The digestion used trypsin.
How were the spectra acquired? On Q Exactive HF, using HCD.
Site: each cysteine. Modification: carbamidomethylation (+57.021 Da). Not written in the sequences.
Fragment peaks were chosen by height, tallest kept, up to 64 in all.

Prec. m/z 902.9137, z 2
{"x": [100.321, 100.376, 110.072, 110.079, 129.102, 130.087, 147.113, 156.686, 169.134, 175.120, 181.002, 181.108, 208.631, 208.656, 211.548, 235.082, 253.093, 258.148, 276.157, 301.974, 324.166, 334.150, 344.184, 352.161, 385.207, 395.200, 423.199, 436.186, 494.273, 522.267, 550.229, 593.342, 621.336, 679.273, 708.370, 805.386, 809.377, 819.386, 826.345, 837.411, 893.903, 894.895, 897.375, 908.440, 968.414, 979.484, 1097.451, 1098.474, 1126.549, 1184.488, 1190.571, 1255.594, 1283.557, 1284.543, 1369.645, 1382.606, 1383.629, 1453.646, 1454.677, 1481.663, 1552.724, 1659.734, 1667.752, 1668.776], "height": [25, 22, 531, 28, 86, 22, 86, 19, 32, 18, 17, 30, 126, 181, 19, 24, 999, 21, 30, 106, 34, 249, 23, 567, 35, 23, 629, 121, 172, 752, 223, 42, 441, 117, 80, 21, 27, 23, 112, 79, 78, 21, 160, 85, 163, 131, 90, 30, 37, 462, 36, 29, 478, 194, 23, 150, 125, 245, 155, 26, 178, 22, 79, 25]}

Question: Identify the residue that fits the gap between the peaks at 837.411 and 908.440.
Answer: The gap comes to 71.029. The residue that fits is alanine (A), residue mass 71.037.

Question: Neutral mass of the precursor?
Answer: Neutral mass = 2 × (m/z − 1.00728) = 1803.813 Da.

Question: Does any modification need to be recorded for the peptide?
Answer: No modification to report.

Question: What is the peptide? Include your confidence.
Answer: HDVAVVSEAAFENCEK (0.99)

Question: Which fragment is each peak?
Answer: 110.072 is imm H | 129.102 is y1-H2O | 130.087 is y1-NH3 | 147.113 is y1 | 235.082 is b2-H2O | 253.093 is b2 | 258.148 is y2-H2O | 276.157 is y2 | 324.166 is a3 | 334.150 is b3-H2O | 352.161 is b3 | 385.207 is internal DVAV | 423.199 is b4 | 436.186 is y3 | 494.273 is a5 | 522.267 is b5 | 550.229 is y4 | 593.342 is a6 | 621.336 is b6 | 679.273 is y5 | 708.370 is b7 | 826.345 is y6 | 837.411 is b8 | 893.903 is precursor-H2O++ | 897.375 is y7 | 908.440 is b9 | 968.414 is y8 | 979.484 is b10 | 1097.451 is y9 | 1126.549 is b11 | 1184.488 is y10 | 1255.594 is b12 | 1283.557 is y11 | 1369.645 is b13 | 1552.724 is y14 | 1667.752 is y15

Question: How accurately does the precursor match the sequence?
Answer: The calculated m/z equals 902.9122; accordingly, the error equals +1.7 ppm.

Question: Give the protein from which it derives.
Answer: Blue copper protein (BCB, Q07488), residues 66 to 81.

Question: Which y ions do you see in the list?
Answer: y1, y2, y3, y4, y5, y6, y7, y8, y9, y10, y11, y14 and y15.

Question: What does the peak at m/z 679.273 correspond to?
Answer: The signal at m/z 679.273 is annotated y5: the last 5 residues (ENCEK), charge 1+.